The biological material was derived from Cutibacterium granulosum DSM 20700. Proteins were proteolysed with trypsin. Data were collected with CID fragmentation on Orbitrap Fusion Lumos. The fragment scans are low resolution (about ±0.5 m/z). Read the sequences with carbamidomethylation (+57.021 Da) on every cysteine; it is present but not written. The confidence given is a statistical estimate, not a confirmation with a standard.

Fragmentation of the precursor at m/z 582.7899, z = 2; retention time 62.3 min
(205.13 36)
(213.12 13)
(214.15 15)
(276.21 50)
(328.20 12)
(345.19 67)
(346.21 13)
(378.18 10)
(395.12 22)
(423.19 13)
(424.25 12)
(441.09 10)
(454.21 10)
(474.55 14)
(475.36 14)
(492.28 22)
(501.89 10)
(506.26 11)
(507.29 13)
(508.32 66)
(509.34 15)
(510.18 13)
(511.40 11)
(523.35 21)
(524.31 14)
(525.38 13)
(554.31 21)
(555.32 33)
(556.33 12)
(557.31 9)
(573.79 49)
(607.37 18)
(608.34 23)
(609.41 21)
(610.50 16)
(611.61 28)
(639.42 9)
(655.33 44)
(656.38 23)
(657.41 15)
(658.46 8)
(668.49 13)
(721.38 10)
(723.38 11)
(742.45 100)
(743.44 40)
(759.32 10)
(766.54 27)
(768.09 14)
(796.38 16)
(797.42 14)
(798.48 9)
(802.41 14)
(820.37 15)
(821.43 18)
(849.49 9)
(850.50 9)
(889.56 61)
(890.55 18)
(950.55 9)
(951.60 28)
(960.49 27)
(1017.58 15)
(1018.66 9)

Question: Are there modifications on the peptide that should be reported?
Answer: No modification to report.

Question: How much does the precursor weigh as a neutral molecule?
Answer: From (m/z − 1.00728) × 2 we get 1163.565 Da.

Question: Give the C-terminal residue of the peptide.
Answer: Lysine, i.e. K.

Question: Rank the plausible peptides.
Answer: FGAFSFYPTK (prob. 99%)

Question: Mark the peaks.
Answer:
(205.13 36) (b2)
(213.12 13) (unknown)
(214.15 15) (unknown)
(276.21 50) (b3)
(328.20 12) (y3-NH3 or y5++)
(345.19 67) (y3)
(346.21 13) (unknown)
(378.18 10) (unknown)
(395.12 22) (unknown)
(423.19 13) (b4)
(424.25 12) (unknown)
(441.09 10) (unknown)
(454.21 10) (unknown)
(474.55 14) (unknown)
(475.36 14) (unknown)
(492.28 22) (b5-H2O)
(501.89 10) (unknown)
(506.26 11) (unknown)
(507.29 13) (unknown)
(508.32 66) (y4)
(509.34 15) (unknown)
(510.18 13) (unknown)
(511.40 11) (unknown)
(523.35 21) (unknown)
(524.31 14) (unknown)
(525.38 13) (unknown)
(554.31 21) (unknown)
(555.32 33) (unknown)
(556.33 12) (unknown)
(557.31 9) (unknown)
(573.79 49) (p-H2O++)
(607.37 18) (unknown)
(608.34 23) (unknown)
(609.41 21) (unknown)
(610.50 16) (unknown)
(611.61 28) (unknown)
(639.42 9) (b6-H2O)
(655.33 44) (y5)
(656.38 23) (y5 13C)
(657.41 15) (unknown)
(658.46 8) (unknown)
(668.49 13) (unknown)
(721.38 10) (unknown)
(723.38 11) (unknown)
(742.45 100) (y6)
(743.44 40) (y6 13C)
(759.32 10) (unknown)
(766.54 27) (unknown)
(768.09 14) (unknown)
(796.38 16) (unknown)
(797.42 14) (unknown)
(798.48 9) (unknown)
(802.41 14) (b7-H2O)
(820.37 15) (b7)
(821.43 18) (unknown)
(849.49 9) (unknown)
(850.50 9) (unknown)
(889.56 61) (y7)
(890.55 18) (y7 13C)
(950.55 9) (unknown)
(951.60 28) (unknown)
(960.49 27) (y8)
(1017.58 15) (y9)
(1018.66 9) (y9 13C)